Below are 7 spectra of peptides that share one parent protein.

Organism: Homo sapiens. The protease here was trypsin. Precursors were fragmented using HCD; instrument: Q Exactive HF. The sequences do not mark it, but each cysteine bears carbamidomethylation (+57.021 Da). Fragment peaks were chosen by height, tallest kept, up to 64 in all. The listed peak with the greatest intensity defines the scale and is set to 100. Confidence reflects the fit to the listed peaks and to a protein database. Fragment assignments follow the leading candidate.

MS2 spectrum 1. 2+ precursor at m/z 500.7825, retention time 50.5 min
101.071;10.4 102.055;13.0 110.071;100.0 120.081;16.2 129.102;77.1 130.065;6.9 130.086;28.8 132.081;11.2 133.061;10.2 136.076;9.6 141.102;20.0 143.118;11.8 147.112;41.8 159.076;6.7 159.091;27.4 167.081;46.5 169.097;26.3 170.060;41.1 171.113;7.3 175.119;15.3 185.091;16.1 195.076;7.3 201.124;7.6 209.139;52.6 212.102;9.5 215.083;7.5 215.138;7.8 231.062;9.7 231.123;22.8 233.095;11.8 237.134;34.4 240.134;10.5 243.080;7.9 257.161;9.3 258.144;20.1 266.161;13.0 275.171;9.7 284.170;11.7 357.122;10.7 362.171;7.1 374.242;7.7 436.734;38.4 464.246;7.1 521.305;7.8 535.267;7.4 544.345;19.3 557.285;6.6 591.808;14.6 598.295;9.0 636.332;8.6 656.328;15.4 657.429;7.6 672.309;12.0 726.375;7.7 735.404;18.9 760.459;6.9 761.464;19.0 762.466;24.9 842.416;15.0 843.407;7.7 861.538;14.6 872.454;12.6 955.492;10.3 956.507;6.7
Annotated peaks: y1 +K = 147.112 | y2 +Q = 275.171 | y3 +V = 374.242 | y4 +F = 521.305 | y5 +D = 636.332 | y6 +V = 735.404 | y7 +H = 872.454 | y7++ = 436.734 | b2 +KH = 266.161 | y1-H2O = 129.102 | y1-NH3 = 130.086 | y2-H2O = 257.161 | y2-NH3 = 258.144 | internal VDF = 362.171 | Q immonium = 101.071 | H immonium = 110.071 | F immonium = 120.081
Peptide candidates:
  KHVDFVQK [confident]

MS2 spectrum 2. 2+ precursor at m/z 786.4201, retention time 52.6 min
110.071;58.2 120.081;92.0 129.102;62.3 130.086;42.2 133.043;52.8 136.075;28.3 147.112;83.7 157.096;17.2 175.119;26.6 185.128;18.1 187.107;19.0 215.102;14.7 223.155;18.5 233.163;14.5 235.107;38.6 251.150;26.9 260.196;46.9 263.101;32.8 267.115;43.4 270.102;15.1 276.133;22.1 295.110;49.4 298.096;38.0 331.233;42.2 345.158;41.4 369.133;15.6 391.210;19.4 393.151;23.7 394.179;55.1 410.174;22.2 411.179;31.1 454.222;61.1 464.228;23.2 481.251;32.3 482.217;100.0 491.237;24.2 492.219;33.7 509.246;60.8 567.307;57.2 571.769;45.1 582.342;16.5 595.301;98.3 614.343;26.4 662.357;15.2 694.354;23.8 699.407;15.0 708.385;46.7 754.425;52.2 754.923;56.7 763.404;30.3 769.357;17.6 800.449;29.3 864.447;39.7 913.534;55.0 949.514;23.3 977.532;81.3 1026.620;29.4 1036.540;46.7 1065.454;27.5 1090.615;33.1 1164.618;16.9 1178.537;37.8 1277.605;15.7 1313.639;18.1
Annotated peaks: y1 +K = 147.112 | y2 +I = 260.196 | y3 +A = 331.233 | y7 = 763.404 | y8 +T = 864.447 | y9 +L = 977.532 | y10 +I = 1090.615 | y11++ +H = 614.343 | y12++ +C = 694.354 | b2 +LA = 185.128 | b3 +C = 345.158 | b4 +H = 482.217 | b5 +I = 595.301 | b6 +L = 708.385 | b10++ = 571.769 | y1-H2O = 129.102 | y1-NH3 = 130.086 | y7-CH4SO = 699.407 | y8-CH4SO = 800.449 | y9-CH4SO = 913.534 | y10-CH4SO = 1026.620 | y11-CH4SO++ = 582.342 | y12-CH4SO++ = 662.357 | a4 = 454.222 | a5 = 567.307 | internal ACH = 369.133 | internal CHI = 411.179 | H immonium = 110.071 | C(cam) immonium = 133.043
Peptide candidates:
  LACHILTGEM[Oxidation]VAIK [confident]

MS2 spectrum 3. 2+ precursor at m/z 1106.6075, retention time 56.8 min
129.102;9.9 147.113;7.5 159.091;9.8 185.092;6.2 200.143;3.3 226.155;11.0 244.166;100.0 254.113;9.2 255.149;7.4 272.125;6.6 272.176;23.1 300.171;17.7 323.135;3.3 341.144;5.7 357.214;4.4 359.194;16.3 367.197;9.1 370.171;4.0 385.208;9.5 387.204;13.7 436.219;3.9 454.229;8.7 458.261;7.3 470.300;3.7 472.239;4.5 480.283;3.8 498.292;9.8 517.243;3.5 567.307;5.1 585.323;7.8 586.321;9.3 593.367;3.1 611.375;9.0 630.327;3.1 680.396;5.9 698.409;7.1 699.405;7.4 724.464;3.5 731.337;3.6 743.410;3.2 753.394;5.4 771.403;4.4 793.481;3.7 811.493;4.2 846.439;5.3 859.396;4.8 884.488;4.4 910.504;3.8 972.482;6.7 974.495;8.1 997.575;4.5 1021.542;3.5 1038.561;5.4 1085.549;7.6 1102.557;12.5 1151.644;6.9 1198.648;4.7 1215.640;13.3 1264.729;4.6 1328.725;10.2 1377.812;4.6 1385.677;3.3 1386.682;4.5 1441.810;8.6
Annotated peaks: y1 +K = 147.113 | y2 +P = 244.166 | y3 +D = 359.194 | y4 +V = 458.261 | y5 +Q = 586.321 | y6 +L = 699.405 | y7 +M[Oxidation] = 846.439 | y8 +Q = 974.495 | y9 +Q = 1102.557 | y10 +L = 1215.640 | y11 +L = 1328.725 | y12 +L = 1441.810 | b2 +WL = 300.171 | b3 +S = 387.204 | b7 = 771.403 | b8 +L = 884.488 | b9 +L = 997.575 | y1-H2O = 129.102 | y2-H2O = 226.155 | y8-CH4SO = 910.504 | y9-CH4SO = 1038.561 | y10-CH4SO = 1151.644 | y11-CH4SO = 1264.729 | y12-CH4SO = 1377.812 | b7-H2O = 753.394 | a2 = 272.176 | a7 = 743.410 | internal SP = 185.092 | internal SPS-H2O = 254.113 | internal SPS = 272.125 | internal LSPS = 385.208 | internal PSSIL = 498.292 | internal LQQM[Oxidation] = 517.243 | internal PSSILL = 611.375 | W immonium = 159.091
Peptide candidates:
  WLSPSSILLLQQM[Oxidation]LQVDPK [confident]

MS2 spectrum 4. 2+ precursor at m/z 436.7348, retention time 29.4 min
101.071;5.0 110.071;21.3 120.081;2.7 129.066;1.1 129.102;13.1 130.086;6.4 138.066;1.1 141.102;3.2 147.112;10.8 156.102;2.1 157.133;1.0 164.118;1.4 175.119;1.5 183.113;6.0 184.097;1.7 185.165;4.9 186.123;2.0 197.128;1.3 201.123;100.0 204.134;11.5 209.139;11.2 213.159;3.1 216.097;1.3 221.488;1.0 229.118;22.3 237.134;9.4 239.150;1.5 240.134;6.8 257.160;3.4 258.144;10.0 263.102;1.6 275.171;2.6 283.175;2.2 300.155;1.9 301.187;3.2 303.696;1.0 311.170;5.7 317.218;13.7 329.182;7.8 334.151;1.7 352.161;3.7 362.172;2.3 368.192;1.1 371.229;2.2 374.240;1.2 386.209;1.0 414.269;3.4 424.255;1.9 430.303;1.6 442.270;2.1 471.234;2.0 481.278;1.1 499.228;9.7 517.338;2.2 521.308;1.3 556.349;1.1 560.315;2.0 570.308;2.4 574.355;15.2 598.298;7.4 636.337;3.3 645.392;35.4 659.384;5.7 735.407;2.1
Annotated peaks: y1 +K = 147.112 | y2 +Q = 275.171 | y3 +V = 374.240 | y4 +F = 521.308 | y5 +D = 636.337 | y6 +V = 735.407 | b2 +HV = 237.134 | b3 +D = 352.161 | b4 +F = 499.228 | b5 +V = 598.298 | y1-H2O = 129.102 | y1-NH3 = 130.086 | y2-H2O = 257.160 | y2-NH3 = 258.144 | b3-H2O = 334.151 | a2 = 209.139 | a4 = 471.234 | internal VDF = 362.172 | Q immonium = 101.071 | H immonium = 110.071 | F immonium = 120.081
Peptide candidates:
  HVDFVQK [confident]

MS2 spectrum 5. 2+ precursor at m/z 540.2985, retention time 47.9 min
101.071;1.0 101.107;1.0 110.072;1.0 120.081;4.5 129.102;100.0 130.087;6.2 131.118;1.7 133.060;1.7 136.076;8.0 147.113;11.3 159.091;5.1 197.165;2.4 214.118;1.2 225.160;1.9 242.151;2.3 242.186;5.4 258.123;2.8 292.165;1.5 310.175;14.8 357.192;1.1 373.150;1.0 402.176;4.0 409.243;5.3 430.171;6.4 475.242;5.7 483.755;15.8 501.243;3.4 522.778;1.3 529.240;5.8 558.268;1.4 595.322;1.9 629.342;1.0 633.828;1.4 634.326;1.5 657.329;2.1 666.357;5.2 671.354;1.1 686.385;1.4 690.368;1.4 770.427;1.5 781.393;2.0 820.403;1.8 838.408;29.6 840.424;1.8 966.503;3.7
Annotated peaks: y1 +K = 147.113 | y2 +Y = 310.175 | y3 +V = 409.243 | y4 +W = 595.322 | y5 +A = 666.357 | y6 +D = 781.393 | y7 +G = 838.408 | y8 +K = 966.503 | y8++ = 483.755 | b2 +LK = 242.186 | b6 = 671.354 | y1-H2O = 129.102 | y1-NH3 = 130.087 | y2-H2O = 292.165 | y7-H2O = 820.403 | y8-NH3++ = 475.242 | b2-NH3 = 225.160 | internal AW = 258.123 | internal AWV = 357.192 | internal DAW = 373.150 | internal GDAW = 430.171 | K immonium = 101.107 | Y immonium = 136.076 | W immonium = 159.091
Peptide candidates:
  LKGDAWVYK [confident]

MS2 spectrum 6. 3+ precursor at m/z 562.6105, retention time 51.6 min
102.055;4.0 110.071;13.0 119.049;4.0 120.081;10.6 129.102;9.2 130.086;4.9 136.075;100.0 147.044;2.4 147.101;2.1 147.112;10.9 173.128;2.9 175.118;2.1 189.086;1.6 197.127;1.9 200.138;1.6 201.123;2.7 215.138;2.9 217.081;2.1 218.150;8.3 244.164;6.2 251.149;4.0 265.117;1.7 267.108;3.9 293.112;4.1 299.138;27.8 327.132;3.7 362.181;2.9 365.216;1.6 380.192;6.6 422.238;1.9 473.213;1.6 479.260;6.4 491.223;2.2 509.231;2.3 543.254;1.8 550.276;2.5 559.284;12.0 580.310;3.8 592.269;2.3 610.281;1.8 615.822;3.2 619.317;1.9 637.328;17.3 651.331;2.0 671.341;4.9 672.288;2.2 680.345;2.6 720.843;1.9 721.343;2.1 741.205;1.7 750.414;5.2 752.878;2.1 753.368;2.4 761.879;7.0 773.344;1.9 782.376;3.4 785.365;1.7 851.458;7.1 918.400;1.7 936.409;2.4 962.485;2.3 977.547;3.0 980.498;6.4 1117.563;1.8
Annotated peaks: y1 +K = 147.112 | y2 +A = 218.150 | y3 +F = 365.216 | y4 +G = 422.238 | y5 +G = 479.260 | y6 +T = 580.310 | y7 +G = 637.328 | y8 +I = 750.414 | y9 +T = 851.458 | y10 +E = 980.498 | y11 +H = 1117.563 | y11++ = 559.284 | y12++ +L = 615.822 | y13++ +E = 680.345 | y14++ +Y = 761.879 | b2 +YY = 327.132 | b7 = 936.409 | y1-H2O = 129.102 | y1-NH3 = 130.086 | y2-H2O = 200.138 | y2-NH3 = 201.123 | y7-H2O = 619.317 | y10-H2O = 962.485 | y11-H2O++ = 550.276 | y13-H2O++ = 671.341 | y14-H2O++ = 752.878 | y14-NH3++ = 753.368 | b7-H2O = 918.400 | a2 = 299.138 | internal TI-H2O = 197.127 | internal TI = 215.138 | internal LH = 251.149 | internal YE-CO = 265.117 | internal HE = 267.108 | internal YE = 293.112 | internal ELH-H2O = 362.181 | internal ELH = 380.192 | internal ELHE = 509.231 | internal YELH = 543.254 | E immonium = 102.055 | H immonium = 110.071 | F immonium = 120.081 | Y immonium = 136.075
Peptide candidates:
  YYELHETIGTGGFAK [confident]

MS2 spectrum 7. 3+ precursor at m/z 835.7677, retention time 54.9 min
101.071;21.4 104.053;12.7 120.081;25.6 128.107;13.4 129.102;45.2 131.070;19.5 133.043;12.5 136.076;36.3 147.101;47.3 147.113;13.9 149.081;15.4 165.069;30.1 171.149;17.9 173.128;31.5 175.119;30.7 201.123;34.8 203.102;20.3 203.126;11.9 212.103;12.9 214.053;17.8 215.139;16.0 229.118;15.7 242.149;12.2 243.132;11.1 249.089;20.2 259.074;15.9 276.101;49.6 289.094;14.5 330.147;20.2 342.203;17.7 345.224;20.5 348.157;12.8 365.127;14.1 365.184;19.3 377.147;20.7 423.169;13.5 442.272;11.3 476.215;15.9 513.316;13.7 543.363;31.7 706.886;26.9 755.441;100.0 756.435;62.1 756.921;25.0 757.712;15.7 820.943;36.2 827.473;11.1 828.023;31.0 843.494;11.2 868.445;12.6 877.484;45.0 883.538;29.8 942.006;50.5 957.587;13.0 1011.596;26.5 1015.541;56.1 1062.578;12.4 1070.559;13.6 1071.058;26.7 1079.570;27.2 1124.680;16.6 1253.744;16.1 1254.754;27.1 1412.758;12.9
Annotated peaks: y1 +R = 175.119 | y3 +GI = 345.224 | y5 +VV = 543.363 | y7 +PD = 755.441 | y8 +K = 883.538 | y8++ = 442.272 | y9 +Q = 1011.596 | y10 +L = 1124.680 | y12 +CQ = 1412.758 | y12++ = 706.886 | y14++ +EV = 820.943 | y15++ +L = 877.484 | y16++ +E = 942.006 | y17++ +F = 1015.541 | y18++ +Q = 1079.570 | b2 +VT = 201.123 | b3 +M[Oxidation] = 348.157 | b4 +Q = 476.215 | y18-H2O++ = 1070.559 | y18-NH3++ = 1071.058 | b3-H2O = 330.147 | a2 = 173.128 | internal EL-CO = 215.139 | internal EV = 229.118 | internal QL = 242.149 | internal EL = 243.132 | internal TM[Oxidation] = 249.089 | internal M[Oxidation]Q = 276.101 | internal CQ = 289.094 | internal LEV = 342.203 | internal TM[Oxidation]Q = 377.147 | internal M[Oxidation]QF = 423.169 | Q immonium = 101.071 | M immonium = 104.053 | F immonium = 120.081 | C(cam) immonium = 133.043
Peptide candidates:
  VTM[Oxidation]QFELEVCQLQKPDVVGIR [confident]

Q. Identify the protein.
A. Maternal embryonic leucine zipper kinase (MELK, Q14680).

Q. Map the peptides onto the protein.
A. YYELHETIGTGGFAK (10-24), LACHILTGEMVAIK (27-40), WLSPSSILLLQQMLQVDPK (231-249), KHVDFVQK (585-592), HVDFVQK (586-592), VTMQFELEVCQLQKPDVVGIR (607-627), LKGDAWVYK (631-639).

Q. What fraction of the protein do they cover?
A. Sequence coverage is 13% (86 of 651 residues).